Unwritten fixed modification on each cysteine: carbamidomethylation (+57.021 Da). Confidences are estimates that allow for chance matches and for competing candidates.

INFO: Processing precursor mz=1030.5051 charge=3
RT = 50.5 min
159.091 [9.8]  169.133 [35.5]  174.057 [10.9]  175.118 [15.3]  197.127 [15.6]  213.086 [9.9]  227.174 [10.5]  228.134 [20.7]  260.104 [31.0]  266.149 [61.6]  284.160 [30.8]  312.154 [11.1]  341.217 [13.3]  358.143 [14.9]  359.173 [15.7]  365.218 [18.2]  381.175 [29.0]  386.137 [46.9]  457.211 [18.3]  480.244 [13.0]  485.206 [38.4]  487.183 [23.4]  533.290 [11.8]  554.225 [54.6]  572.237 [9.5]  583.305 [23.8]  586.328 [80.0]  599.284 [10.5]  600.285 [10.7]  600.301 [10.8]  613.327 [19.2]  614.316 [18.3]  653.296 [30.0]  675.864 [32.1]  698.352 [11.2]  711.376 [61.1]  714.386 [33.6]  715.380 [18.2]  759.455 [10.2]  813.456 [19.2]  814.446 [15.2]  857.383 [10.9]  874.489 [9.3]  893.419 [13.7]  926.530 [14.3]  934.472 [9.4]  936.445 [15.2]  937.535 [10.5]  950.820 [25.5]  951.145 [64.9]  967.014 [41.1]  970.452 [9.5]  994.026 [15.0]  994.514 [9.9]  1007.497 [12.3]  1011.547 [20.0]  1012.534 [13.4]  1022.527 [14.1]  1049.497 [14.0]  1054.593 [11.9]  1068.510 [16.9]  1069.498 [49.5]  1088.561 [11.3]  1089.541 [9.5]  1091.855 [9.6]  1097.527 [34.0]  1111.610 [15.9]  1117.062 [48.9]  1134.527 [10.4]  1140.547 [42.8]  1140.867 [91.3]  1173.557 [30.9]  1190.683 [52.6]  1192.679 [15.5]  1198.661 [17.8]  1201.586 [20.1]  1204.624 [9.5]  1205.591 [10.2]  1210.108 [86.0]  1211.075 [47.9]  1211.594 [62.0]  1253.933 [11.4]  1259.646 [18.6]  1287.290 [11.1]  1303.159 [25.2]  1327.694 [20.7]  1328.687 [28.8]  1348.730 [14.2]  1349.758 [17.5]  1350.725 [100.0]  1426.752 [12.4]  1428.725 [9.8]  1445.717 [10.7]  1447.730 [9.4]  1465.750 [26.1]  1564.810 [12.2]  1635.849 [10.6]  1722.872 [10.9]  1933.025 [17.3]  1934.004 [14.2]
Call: (+42.01)-MDPVSVWGNEPLSAVDPEIHDLIEKEK (confidence 0.99)
Modifications: acetylation on the N-terminus
Elemental formula: C137H213N33O46S
Theoretical neutral mass: 3088.5063 Da
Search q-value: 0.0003
Order taken from the database: D2-P3, N9-E10, P11-L12, P17-I19, E24-K27
Ions assigned:
1350.725 y11
1210.108 y21 2+
266.149 int. PVS-H2O
554.225 b5-H2O
1117.062 y20 2+
386.137 b3
967.014 y17 2+
485.206 b4
675.864 y11 2+
284.160 int. PVS
653.296 b6-H2O
1465.750 y12
1303.159 y23 2+
583.305 int. PLSAVD
1201.586 y21-NH3 2+
1011.547 y8
1259.646 y22 2+
457.211 a4
1933.025 y17
358.143 a3
1022.527 y18-H2O 2+
1564.810 y13
533.290 y4
1088.561 y19 2+
312.154 int. DPV
857.383 b7
174.057 b1
1722.872 y15
1635.849 y14
759.455 y6
994.514 y8-NH3
159.091 immonium W
572.237 b5
1447.730 y12-H2O
874.489 y7

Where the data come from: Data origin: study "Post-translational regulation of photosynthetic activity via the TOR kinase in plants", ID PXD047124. Source species: Nicotiana benthamiana. Conditions of this sample: material: leaf; treatment: vehicle (DMSO). The proteins underwent trypsin digestion. Acquisition: HCD on Q Exactive.